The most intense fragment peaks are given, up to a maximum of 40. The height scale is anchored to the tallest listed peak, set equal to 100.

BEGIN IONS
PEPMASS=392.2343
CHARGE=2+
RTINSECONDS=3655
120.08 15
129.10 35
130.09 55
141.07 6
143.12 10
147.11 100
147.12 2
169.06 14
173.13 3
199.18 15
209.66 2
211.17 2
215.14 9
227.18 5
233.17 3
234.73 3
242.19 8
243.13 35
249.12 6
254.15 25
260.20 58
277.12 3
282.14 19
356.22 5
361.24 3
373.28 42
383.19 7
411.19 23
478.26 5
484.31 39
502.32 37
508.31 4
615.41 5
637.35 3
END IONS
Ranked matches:
- [-18.0106]-EGLELLK [75%]
Precursor neutral mass: 782.454 Da
Fragment assignments: 129.10 [y1-H2O], 130.09 [y1-NH3], 141.07 [a2], 147.11 [y1], 169.06 [b2], 199.18 [internal-LL-CO], 215.14 [internal-LE-CO], 227.18 [internal-LL], 242.19 [y2-H2O], 243.13 [internal-LE], 254.15 [a3], 260.20 [y2], 282.14 [b3], 356.22 [internal-LEL], 373.28 [y3], 383.19 [a4], 411.19 [b4], 484.31 [y4-H2O], 502.32 [y4], 615.41 [y5], 637.35 [b6]

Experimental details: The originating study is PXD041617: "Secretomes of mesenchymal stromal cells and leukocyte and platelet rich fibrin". The sample was prepared from Homo sapiens. Experimental condition: material: L-PRF conditioned medium; extract: conditioned medium, 3 kDa ultrafiltration. Proteins were digested with trypsin. Instrument and fragmentation method: LTQ Orbitrap Elite, HCD.